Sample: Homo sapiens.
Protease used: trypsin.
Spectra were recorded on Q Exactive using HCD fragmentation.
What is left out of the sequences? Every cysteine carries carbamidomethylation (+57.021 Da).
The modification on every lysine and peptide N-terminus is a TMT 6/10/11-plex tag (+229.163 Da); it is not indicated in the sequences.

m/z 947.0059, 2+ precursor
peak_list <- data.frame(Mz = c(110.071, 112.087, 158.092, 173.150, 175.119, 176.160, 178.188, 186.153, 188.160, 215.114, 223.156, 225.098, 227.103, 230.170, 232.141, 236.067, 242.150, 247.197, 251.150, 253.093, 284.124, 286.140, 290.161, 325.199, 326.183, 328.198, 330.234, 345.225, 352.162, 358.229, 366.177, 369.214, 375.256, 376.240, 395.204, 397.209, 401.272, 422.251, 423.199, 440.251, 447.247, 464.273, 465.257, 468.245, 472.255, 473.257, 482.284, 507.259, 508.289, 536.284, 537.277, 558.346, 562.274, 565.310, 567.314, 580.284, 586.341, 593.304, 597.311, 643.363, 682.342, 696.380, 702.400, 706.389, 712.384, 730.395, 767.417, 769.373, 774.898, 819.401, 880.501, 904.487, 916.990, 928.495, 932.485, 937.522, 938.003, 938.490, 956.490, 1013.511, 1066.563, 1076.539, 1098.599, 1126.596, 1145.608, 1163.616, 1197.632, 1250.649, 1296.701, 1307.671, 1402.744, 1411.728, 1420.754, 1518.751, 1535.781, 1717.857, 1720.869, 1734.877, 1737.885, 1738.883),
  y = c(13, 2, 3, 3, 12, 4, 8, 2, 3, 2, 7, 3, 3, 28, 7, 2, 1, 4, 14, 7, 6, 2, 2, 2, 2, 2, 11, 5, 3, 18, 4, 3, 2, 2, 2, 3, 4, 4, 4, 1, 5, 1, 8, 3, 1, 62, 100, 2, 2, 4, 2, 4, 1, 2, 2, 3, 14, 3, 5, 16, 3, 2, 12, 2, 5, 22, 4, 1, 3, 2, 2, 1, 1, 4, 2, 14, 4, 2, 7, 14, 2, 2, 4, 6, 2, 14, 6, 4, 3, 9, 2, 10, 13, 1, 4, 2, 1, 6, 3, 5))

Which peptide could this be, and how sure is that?
QDLGSPEGIAVDHLGR
Assignment confidence: 0.99

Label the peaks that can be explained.
175.119	y1
232.141	y2
345.225	y3
482.284	y4
597.311	y5
696.380	y6
767.417	y7
880.501	y8
937.522	y9
1066.563	y10
1163.616	y11
1250.649	y12
1307.671	y13
1420.754	y14
1535.781	y15
358.229	b1
473.257	b2
586.341	b3
643.363	b4
730.395	b5
956.490	b7
1013.511	b8
1126.596	b9
1197.632	b10
1296.701	b11
1411.728	b12
774.898	b13++
158.092	y1-NH3
215.114	y2-NH3
328.198	y3-NH3
464.273	y4-H2O
465.257	y4-NH3
580.284	y5-NH3
1145.608	y11-H2O
1402.744	y14-H2O
1518.751	y15-NH3
712.384	b5-H2O
330.234	a1
558.346	a3
702.400	a5
928.495	a7
1098.599	a9
938.003	precursor-H2O++
938.490	precursor-NH3++
223.156	HL-CO internal
225.098	DH-CO internal
227.103	PE internal
242.150	GIA internal
251.150	HL internal
253.093	DH internal
284.124	PEG internal
286.140	DLG internal
352.162	VDH internal
366.177	DHL internal
397.209	PEGI internal
423.199	AVDH internal
468.245	PEGIA internal
567.314	PEGIAV internal
110.071	Imm-H
112.087	Imm-R-NH3
230.170	tag ion